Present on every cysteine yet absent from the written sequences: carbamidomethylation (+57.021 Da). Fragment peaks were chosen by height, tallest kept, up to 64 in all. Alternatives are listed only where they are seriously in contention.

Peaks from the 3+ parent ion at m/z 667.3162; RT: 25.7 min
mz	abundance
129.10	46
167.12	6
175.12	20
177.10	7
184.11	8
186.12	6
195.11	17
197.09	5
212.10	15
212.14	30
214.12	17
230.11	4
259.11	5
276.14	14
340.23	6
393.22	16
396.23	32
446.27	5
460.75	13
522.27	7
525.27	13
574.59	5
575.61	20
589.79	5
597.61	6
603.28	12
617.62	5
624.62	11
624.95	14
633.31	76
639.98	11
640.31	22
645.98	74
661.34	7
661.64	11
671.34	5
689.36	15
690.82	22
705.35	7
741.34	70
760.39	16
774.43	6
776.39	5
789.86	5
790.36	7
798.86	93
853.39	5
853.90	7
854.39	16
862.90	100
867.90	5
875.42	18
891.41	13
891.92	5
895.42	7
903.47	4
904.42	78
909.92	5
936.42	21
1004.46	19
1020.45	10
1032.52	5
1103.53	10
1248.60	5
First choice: KM[+15.9949]KDTDSEEEIREAFR
Match probability: 0.99
Calculated mass: 1998.9317 Da; Explained intensity: 70%; Bonds covered: 13 of 15; Neutral mass: 1998.927 Da; Order not shown by the fragments: I11-R12, A14-F15
Peak labels:
  175.12 y1
  393.22 y3
  522.27 y4
  396.23 y6++
  460.75 y7++
  525.27 y8++
  589.79 y9++
  633.31 y10++
  690.82 y11++
  741.34 y12++
  798.86 y13++
  862.90 y14++
  575.61 y14+++
  936.42 y15++
  624.62 y15+++
  276.14 b2
  661.34 y5-NH3
  774.43 y6-NH3
  903.47 y7-NH3
  789.86 y13-H2O++
  853.90 y14-H2O++
  854.39 y14-NH3++
  904.42 y15-CH4SO++
  212.14 b2-CH4SO
  259.11 b2-NH3
  340.23 b3-CH4SO
  671.34 b6-CH4SO
  645.98 precursor-CH4SO+++
  661.64 precursor-NH3+++
  624.95 y15+++ M+1
  790.36 y13-H2O++ M+1

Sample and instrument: Taxonomy: Homo sapiens. The sample: clinical group: histologically normal; time: fetal; material: heart; extract: basic reversed-phase peptide fractionation; method: basic reversed-phase fractionation, LTQ Orbitrap Elite; fraction: 03. Proteins were proteolysed with trypsin. The fragmentation method was HCD.